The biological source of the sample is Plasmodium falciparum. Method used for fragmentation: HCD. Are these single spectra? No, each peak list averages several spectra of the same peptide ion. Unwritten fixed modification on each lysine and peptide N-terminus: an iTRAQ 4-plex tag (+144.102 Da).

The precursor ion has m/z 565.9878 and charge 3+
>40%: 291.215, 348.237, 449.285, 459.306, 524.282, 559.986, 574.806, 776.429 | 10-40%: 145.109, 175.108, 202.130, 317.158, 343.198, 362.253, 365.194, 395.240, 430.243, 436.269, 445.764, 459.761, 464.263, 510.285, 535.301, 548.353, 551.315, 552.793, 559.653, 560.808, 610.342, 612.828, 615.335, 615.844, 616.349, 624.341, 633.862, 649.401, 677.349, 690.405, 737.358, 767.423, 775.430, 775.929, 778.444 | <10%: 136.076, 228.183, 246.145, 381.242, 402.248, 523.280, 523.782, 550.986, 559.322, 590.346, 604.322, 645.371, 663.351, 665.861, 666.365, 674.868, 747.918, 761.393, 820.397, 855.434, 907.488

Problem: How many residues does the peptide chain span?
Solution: Residues: 12.

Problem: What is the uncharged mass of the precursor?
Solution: 1694.942 Da = 3 × (m/z − 1.00728).

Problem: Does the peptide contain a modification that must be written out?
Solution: No, there is none to report.

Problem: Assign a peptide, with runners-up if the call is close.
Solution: GDLSKEETVTGK (99%)

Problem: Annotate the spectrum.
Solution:
y(1) +K 291.215
y(2) +G 348.237
y(3) +T 449.285
y(4) +V 548.353
y(5) +T 649.401
y(6) +E 778.444
y(7) +E 907.488
y(8)++ +K 590.346
y(9)++ +S 633.862
y(10)++ +L 690.405
y(11)++ +D 747.918
b(1) +G 202.130
b(2) +D 317.158
b(3) +L 430.243
b(5)++ +SK 395.240
b(6)++ +E 459.761
b(7)++ +E 524.282
b(8)++ +T 574.806
b(9)++ +V 624.341
b(10)++ +T 674.868
b(9)-H2O++ 615.335
b(10)-H2O++ 665.861
a(3) 402.248
precursor-H2O+++ 559.986
tag ion 145.109
b(9)-H2O++ M+1 615.844
b(10)-H2O++ M+1 666.365

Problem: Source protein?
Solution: Thioredoxin reductase (TRXR, P61076), residues 251 to 262.

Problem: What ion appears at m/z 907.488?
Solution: Peak at m/z 907.488, assigned y(7): the last 7 residues (EETVTGK), charge 1+.